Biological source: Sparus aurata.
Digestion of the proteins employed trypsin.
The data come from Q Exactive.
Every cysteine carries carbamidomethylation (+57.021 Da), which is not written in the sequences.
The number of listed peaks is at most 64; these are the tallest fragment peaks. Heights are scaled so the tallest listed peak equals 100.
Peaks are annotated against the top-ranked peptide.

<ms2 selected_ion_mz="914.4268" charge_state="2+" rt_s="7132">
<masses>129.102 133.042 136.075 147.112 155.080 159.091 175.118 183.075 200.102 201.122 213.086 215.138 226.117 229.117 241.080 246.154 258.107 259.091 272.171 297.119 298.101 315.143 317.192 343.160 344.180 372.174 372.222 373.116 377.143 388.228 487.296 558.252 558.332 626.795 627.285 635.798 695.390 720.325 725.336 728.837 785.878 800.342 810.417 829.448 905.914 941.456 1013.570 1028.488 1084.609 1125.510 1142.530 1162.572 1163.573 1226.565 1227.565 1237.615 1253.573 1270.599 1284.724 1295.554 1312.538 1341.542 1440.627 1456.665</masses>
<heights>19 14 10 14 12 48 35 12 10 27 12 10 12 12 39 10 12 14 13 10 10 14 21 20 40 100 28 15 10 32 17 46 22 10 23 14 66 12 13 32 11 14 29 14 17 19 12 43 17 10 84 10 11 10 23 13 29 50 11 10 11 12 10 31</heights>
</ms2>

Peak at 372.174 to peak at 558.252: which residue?
Spacing 186.078 -> tryptophan (W), residue mass 186.079.

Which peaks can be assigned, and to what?
y1 175.118, y2 246.154, y3 317.192, y4 388.228, y5 487.296, y6 558.332, y7 695.390, y8 810.417, y9 941.456, y10 1028.488, y11 1142.530, y12 1270.599, y12^2+ 635.798, y13 1456.665, y13^2+ 728.837, b2 259.091, b3 372.174, b4 558.252, b11 1341.542, y11-NH3 1125.510, y12-H2O^2+ 626.795, y12-NH3^2+ 627.285, y13-NH3^2+ 720.325, b2-H2O 241.080, a3 344.180, prec-NH3^2+ 905.914, WQ internal 315.143, imm W 159.091

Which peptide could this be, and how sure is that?
* [+42.0106]-TDLWQNSMDHAVAAAR	0.99
Looks chimeric with: EVDQASLAAISQQLTPR (2+, m/z 913.98): b2 229.117, y2 272.171, y7 829.448, y9 1013.570, y10 1084.609, y12 1284.724